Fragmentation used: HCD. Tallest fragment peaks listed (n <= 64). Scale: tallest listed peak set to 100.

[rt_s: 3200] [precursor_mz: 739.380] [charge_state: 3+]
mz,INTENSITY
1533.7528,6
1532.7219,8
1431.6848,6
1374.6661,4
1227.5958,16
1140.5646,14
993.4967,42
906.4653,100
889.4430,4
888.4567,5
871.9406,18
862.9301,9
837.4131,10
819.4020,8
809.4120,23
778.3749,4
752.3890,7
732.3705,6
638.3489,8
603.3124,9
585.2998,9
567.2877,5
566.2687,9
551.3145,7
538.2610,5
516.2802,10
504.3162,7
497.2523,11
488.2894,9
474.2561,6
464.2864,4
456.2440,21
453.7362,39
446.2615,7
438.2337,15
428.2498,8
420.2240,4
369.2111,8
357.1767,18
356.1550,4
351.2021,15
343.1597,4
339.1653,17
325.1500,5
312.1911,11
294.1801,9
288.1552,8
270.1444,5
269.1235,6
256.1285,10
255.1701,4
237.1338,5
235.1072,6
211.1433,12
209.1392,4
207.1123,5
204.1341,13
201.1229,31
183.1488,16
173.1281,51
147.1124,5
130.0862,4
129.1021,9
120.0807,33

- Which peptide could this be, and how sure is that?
  SLSSVPLTGFSFSPGNSSLFGK
Posterior probability: 99%

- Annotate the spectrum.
  m/z 120.0807: imm. F
m/z 129.1021: y_1-H2O
m/z 130.0862: y_1-NH3
m/z 147.1124: y_1
m/z 173.1281: a_2
m/z 183.1488: int(PL-CO)
m/z 201.1229: b_2
m/z 204.1341: y_2
m/z 207.1123: int(FS-CO)
m/z 211.1433: int(PL)
m/z 235.1072: int(FS)
m/z 269.1235: int(PGN)
m/z 270.1444: b_3-H2O
m/z 288.1552: b_3
m/z 294.1801: int(PLT-H2O)
m/z 312.1911: int(PLT)
m/z 351.2021: y_3
m/z 356.1550: int(SPGN)
m/z 357.1767: b_4-H2O
m/z 369.2111: int(PLTG)
m/z 446.2615: a_5
m/z 453.7362: y_9++
m/z 456.2440: b_5-H2O
m/z 464.2864: y_4
m/z 474.2561: b_5
m/z 497.2523: y_10++
m/z 516.2802: int(PLTGF)
m/z 551.3145: y_5
m/z 603.3124: int(PLTGFS)
m/z 638.3489: y_6
m/z 752.3890: y_7
m/z 809.4120: y_8
m/z 862.9301: y_17-H2O++
m/z 871.9406: y_17++
m/z 888.4567: y_9-H2O
m/z 889.4430: y_9-NH3
m/z 906.4653: y_9
m/z 993.4967: y_10
m/z 1140.5646: y_11
m/z 1227.5958: y_12
m/z 1374.6661: y_13
m/z 1431.6848: y_14
m/z 1532.7219: y_15

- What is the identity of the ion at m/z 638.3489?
  Ion y_6 is the peak at m/z 638.3489: the last 6 residues (SSLFGK), charge 1+.

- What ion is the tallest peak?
  That's y_9 at m/z 906.4653, in other words the last 9 residues (PGNSSLFGK), charge 1+.

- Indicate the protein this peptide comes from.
  Nuclear pore complex protein Nup50 (NUP50, Q9UKX7), residues 284 to 305.

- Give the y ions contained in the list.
  y1, y2, y3, y4, y5, y6, y7, y8, y9, y10, y11, y12, y13, y14, y15 and y17.